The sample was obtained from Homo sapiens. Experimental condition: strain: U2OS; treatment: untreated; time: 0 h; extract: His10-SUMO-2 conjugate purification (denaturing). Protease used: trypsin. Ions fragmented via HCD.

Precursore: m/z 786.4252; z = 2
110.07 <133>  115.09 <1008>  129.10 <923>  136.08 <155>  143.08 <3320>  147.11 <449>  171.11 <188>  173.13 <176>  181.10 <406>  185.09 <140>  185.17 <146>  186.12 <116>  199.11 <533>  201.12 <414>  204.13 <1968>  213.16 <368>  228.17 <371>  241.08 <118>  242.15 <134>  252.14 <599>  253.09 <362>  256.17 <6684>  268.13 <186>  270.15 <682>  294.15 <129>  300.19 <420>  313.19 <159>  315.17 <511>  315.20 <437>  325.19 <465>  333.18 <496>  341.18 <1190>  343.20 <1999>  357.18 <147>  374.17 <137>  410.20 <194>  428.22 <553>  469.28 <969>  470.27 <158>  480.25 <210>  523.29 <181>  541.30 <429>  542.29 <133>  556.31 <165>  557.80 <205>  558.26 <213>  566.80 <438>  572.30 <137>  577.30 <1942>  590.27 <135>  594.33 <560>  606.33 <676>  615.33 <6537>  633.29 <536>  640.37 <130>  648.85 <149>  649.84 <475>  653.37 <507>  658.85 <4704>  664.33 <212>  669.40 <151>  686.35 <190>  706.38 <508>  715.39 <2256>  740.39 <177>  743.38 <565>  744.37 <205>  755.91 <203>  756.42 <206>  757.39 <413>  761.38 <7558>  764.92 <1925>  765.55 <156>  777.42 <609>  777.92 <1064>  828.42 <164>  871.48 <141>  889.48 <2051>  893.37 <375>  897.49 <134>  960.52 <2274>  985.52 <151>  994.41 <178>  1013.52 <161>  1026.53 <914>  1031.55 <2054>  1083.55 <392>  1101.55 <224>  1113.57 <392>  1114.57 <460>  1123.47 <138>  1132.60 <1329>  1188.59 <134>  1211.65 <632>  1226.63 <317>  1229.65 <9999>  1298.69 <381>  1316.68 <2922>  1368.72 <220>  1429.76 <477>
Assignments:
- a1, 115.09
- y1-H2O, 129.10
- b1, 143.08
- y1, 147.11
- PT-CO internal, 171.11
- LS-CO internal, 173.13
- PT-H2O internal, 181.10
- SP internal, 185.09
- y2-H2O, 186.12
- PT internal, 199.11
- LS internal, 201.12
- y2, 204.13
- a2, 228.17
- PTA-H2O internal, 252.14
- b2, 256.17
- PTA internal, 270.15
- KPS internal, 313.19
- y3-H2O, 315.17
- a3, 315.20
- b3-H2O, 325.19
- y3, 333.18
- PTAA internal, 341.18
- b3, 343.20
- SPTA internal, 357.18
- PFE internal, 374.17
- PTAAK internal, 469.28
- y4, 480.25
- b5-H2O, 523.29
- b5, 541.30
- y11-H2O++, 557.80
- PSPFE internal, 558.26
- y11++, 566.80
- y5, 577.30
- b6-H2O, 594.33
- y12-H2O++, 606.33
- y12++, 615.33
- y13-H2O++, 649.84
- y13++, 658.85
- y6, 664.33
- y14-H2O++, 706.38
- y14++, 715.39
- y7-H2O, 743.38
- y7, 761.38
- precursor-H2O++, 777.42
- precursor-NH3++, 777.92
- y8-H2O, 871.48
- y8, 889.48
- y9, 960.52
- y10, 1031.55
- y11, 1132.60
- y12-H2O, 1211.65
- y12, 1229.65
- y13, 1316.68
- b13, 1368.72
- y14, 1429.76
Proposed peptide: [Carbamyl]-VLSPTAAKPSPFEGK - 0.99
Monoisotopic mass: 1570.8355 Da; Explained intensity: 85%; Taxon: Homo sapiens